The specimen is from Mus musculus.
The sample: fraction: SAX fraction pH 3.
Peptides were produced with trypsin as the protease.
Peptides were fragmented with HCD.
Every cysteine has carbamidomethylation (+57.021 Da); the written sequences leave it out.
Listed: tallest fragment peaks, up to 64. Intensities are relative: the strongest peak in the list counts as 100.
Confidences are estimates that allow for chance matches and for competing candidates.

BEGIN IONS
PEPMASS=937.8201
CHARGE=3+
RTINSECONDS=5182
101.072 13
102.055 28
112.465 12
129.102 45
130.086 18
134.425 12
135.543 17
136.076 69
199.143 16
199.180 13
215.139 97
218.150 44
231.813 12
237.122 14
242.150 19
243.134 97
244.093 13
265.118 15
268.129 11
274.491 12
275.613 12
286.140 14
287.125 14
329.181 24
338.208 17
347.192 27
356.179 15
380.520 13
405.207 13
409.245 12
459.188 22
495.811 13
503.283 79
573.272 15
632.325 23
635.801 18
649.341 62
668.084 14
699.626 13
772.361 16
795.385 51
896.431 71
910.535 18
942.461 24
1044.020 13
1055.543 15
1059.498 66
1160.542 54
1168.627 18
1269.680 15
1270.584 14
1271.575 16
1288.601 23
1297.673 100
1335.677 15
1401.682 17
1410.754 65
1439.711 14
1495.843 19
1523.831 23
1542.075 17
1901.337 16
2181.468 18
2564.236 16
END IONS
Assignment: ELIAVREVSGNELIQTYTYEGVEAK (confidence 0.99)
PTMs: none | Molecular formula: C124H199N31O43 | Monoisotopic mass: 2810.4338 Da | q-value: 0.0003 | Organism: Mus musculus
Fragment annotation: [(218.15, "y2"), (347.19, "y3"), (503.28, "y5"), (632.33, "y6"), (795.39, "y7"), (896.43, "y8"), (1059.50, "y9"), (1160.54, "y10"), (1288.60, "y11"), (1401.68, "y12"), (243.13, "b2"), (910.54, "b8"), (1168.63, "b11"), (1297.67, "b12"), (649.34, "b12++"), (1410.75, "b13"), (1523.83, "b14"), (129.10, "y1-H2O"), (130.09, "y1-NH3"), (329.18, "y3-H2O"), (1270.58, "y11-H2O"), (1271.58, "y11-NH3"), (635.80, "y11-H2O++"), (942.46, "y17-H2O++"), (338.21, "b3-H2O"), (409.25, "b4-H2O"), (102.06, "a1"), (215.14, "a2"), (1269.68, "a12"), (1495.84, "a14"), (237.12, "TY-CO internal"), (242.15, "IQ internal"), (244.09, "NE internal"), (265.12, "TY internal"), (268.13, "EGV-H2O internal"), (286.14, "EGV internal"), (101.07, "Imm-Q"), (136.08, "Imm-Y")]